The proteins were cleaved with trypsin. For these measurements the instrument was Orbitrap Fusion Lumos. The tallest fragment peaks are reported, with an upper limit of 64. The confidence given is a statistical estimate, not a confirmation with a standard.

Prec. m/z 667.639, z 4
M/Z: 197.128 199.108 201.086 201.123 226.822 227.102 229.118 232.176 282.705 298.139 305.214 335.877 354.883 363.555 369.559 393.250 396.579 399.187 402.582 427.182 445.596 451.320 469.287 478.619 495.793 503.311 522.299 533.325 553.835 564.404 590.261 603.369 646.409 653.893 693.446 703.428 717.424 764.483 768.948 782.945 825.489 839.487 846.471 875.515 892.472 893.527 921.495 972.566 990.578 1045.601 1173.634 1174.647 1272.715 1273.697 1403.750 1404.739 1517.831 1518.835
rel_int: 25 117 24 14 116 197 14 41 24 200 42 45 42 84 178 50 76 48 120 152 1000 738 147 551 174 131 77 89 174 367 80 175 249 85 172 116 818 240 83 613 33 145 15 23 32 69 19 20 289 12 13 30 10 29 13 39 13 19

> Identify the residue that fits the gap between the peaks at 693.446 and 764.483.
The observed gap, 71.037, agrees with the residue mass of alanine (A), 71.037.

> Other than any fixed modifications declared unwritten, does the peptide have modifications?
Modified: yes (a TMTpro tag on the N-terminus, a TMTpro tag on K2 and a TMTpro tag on K15).

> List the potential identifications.
(tmtpro)-MK(tmtpro)HTVEVMIPEAEIK(tmtpro) (0.99)

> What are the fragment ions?
int(PE-CO) (199.108); int(EA) (201.086); int(TV) (201.123); int(PE) (227.102); int(VE) (229.118); y2++ (282.705); int(PEA) (298.139); whole tag (305.214); b3+++ (335.877); b4+++ (369.559); b5+++ (402.582); int(PEAE) (427.182); b6+++ (445.596); y1+ (451.320); b7+++ (478.619); y6++ (495.793); b3++ (503.311); b8+++ (522.299); b4++ (553.835); y2+ (564.404); b5++ (603.369); y3+ (693.446); b7++ (717.424); y4+ (764.483); b8++ (782.945); b9++ (839.487); y5-H2O+ (875.515); y5+ (893.527); y6-H2O+ (972.566); y6+ (990.578)

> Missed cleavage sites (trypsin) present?
missed=1; after K2.